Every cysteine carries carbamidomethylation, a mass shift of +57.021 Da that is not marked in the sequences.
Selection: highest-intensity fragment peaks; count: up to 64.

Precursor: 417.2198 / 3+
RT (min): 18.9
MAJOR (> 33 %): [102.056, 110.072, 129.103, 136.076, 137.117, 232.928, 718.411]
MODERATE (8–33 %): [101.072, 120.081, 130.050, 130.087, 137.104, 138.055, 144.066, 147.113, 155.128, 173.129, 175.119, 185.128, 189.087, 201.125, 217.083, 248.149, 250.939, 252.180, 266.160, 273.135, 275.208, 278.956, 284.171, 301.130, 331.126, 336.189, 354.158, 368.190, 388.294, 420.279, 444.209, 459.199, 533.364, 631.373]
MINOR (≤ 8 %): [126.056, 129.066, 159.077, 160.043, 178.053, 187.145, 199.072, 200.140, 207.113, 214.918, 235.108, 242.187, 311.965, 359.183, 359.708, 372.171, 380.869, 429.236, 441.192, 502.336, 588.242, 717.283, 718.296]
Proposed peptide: HYASEEIK[+8.0142]EK[+8.0142] (prob. 99%)
Formula: C42[13C]12H84N10[15N]4O19; Mass error: +4.4 ppm; Explained intensity: 40%; Source protein: Spectrin beta chain, non-erythrocytic 1 (SPTBN1, Q01082); Residues: 1982-1991; Observed mass: 1248.638 Da
Labelled peaks: {"immonium E": 102.056, "immonium H": 110.072, "immonium Y": 136.076, "y1-H2O+": 137.117, "y1+": 155.128, "y2-H2O+": 266.160, "a2+": 273.135, "y2+": 284.171, "b2+": 301.130, "b3-H2O+": 354.158, "b3+": 372.171, "y3+": 420.279, "b4-H2O+": 441.192, "b4+": 459.199, "y4+": 533.364, "b5+": 588.242, "b6+": 717.283}

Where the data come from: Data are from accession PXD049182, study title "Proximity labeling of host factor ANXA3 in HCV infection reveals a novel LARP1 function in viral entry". Conditions of this sample: organism: Homo sapiens; hepatitis C virus; strain: Huh7.5; material: cell lysate streptavidin pull-down; extract: biotinylated proteins, streptavidin enrichment, in-gel trypsin digest. Digestion protease: trypsin. The mass spectrometer used was Q Exactive, with HCD as the fragmentation method.